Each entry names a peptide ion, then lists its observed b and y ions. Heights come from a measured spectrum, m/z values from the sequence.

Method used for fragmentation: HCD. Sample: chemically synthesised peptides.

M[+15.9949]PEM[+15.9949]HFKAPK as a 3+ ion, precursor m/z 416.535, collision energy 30
147.11	43	y1
244.17	100	y2
245.10	6	b2
295.69	29	y5²⁺
315.20	55	y3
364.22	14	y6²⁺
374.14	7	b3
437.73	31	y7²⁺
443.30	34	y4
502.26	25	y8²⁺
521.17	2	b4
550.78	98	y9²⁺
590.37	30	y5
727.42	13	y6
874.46	5	y7

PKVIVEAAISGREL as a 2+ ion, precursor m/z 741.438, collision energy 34
132.10	11	y1
226.15	91	b2
325.22	90	b3
438.31	22	b4
474.27	8	y4
537.38	18	b5
561.30	22	y5
674.38	25	y6
692.91	10	y13²⁺
745.42	35	y7
816.46	61	y8
945.50	90	y9
1044.57	100	y10
1157.65	93	y11
1256.72	74	y12

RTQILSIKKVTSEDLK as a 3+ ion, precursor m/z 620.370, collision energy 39
147.11	100	y1
260.20	61	y2
375.22	7	y3
386.21	22	b3
499.30	37	b4
591.30	17	y5
612.38	22	b5
692.35	20	y6
699.41	38	b6
791.41	27	y7
812.50	28	b7
919.51	14	y8
940.59	34	b8
1047.60	5	y9

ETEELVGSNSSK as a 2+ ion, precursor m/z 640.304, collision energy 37
147.11	6	y1
231.10	19	b2
234.14	14	y2
321.18	19	y3
339.67	1	y7²⁺
360.14	13	b3
435.22	13	y4
489.18	5	b4
522.25	15	y5
579.27	100	y6
602.27	1	b5
678.34	61	y7
791.43	24	y8
920.47	12	y9
1049.51	7	y10
1150.56	1	y11

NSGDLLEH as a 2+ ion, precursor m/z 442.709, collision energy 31
156.08	100	y1
202.08	23	b2
256.15	3	y4²⁺
259.10	1	b3
285.12	41	y2
374.13	2	b4
385.69	1	y7²⁺
398.20	39	y3
511.29	24	y4
626.31	16	y5
683.34	29	y6
770.37	14	y7

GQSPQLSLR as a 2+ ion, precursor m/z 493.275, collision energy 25
175.12	4	y1
186.09	64	b2
273.12	34	b3
288.20	3	y2
308.69	2	y5²⁺
357.22	73	y6²⁺
370.17	1	b4
375.24	15	y3
400.73	47	y7²⁺
464.76	1	y8²⁺
488.32	12	y4
498.23	1	b5
611.31	2	b6
616.38	7	y5
698.35	1	b7
713.43	100	y6
800.46	100	y7
811.43	1	b8

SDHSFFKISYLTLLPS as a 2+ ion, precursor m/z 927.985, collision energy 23
203.10	60	y2
316.19	10	y3
340.13	2	b3
427.16	1	b4
429.27	1	y4
530.32	1	y5
574.23	2	b5
643.40	1	y6
663.33	4	b11²⁺
713.85	17	b12²⁺
721.29	5	b6
770.40	68	b13²⁺
806.47	1	y7
826.94	100	b14²⁺
849.39	1	b7
875.46	4	b15²⁺
962.47	5	b8
1049.51	1	b9
1134.68	1	y10
1212.57	1	b10
1281.75	1	y11
1325.65	3	b11
1426.70	1	b12
1539.78	4	b13
1652.87	18	b14

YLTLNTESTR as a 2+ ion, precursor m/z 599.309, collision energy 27
175.12	2	y1
276.17	1	y2
277.15	34	b2
354.17	1	y6²⁺
363.20	6	y3
378.20	16	b3
410.71	1	y7²⁺
461.24	4	y8²⁺
491.29	1	b4
492.24	8	y4
517.78	3	y9²⁺
593.29	16	y5
605.33	1	b5
706.38	1	b6
707.33	50	y6
820.42	30	y7
921.46	100	y8
922.45	30	b8
1034.55	7	y9